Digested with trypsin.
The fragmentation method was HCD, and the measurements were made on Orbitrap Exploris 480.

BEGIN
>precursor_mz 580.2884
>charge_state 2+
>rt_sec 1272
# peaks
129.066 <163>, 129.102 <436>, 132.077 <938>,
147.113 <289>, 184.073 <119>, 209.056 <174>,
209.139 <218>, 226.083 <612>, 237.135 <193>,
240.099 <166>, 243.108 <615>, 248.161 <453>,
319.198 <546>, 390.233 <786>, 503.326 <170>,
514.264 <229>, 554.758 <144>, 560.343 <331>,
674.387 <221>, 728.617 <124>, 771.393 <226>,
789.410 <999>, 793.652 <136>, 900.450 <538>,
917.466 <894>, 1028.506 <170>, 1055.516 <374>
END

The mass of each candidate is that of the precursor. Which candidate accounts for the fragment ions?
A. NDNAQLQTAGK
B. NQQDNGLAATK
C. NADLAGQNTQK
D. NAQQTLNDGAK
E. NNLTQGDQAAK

The answer is B. Matched b and y fragment ions: 1 for A, 10 for B, 1 for C, 1 for D and 1 for E.

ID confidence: 0.99
Peaks accounted for: 147.113: y1 +K, 248.161: y2 +T, 319.198: y3 +A, 390.233: y4 +A, 503.326: y5 +L, 560.343: y6 +G, 674.387: y7 +N, 789.410: y8 +D, 917.466: y9 +Q, 243.108: b2 +NQ, 129.102: y1-H2O, 771.393: y8-H2O, 900.450: y9-NH3, 1028.506: y10-NH3, 514.264: y10-H2O++, 226.083: b2-NH3